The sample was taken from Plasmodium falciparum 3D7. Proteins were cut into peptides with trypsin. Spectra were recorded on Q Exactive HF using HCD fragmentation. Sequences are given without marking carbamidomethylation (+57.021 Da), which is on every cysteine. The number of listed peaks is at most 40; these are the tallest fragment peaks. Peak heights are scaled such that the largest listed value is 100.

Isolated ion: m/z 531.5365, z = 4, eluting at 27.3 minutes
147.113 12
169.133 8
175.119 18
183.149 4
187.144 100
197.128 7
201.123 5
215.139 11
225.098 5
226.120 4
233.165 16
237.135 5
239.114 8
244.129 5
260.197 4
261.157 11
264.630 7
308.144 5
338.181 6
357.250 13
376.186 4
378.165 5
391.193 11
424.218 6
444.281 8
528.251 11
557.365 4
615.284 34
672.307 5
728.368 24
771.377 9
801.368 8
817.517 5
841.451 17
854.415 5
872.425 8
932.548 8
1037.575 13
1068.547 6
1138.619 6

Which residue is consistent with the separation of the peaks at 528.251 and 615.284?
The residue matching the gap of 87.033 is serine (S), residue mass 87.032.

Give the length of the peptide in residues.
It contains 19 residues.

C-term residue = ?
The residue is arginine (R).

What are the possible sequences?
TITGFQTHVTPVLLSHTDR (very high, 99%)

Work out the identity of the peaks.
mz,ion
187.14,a2
615.28,y5
728.37,y6
175.12,y1
841.45,y7
1037.58,y9
391.19,y3
215.14,b2
528.25,y4
239.11,TH internal
197.13,b2-H2O
264.63,y4^2
1138.62,y10
338.18,THV internal
1068.55,b10-H2O
201.12,VT internal
308.14,y5^2
237.14,HV internal
225.10,SH internal

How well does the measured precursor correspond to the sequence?
The m/z should be 531.5366 in theory, so the error is -0.1 ppm.

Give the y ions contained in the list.
y1, y3, y4, y5, y6, y7, y9 and y10.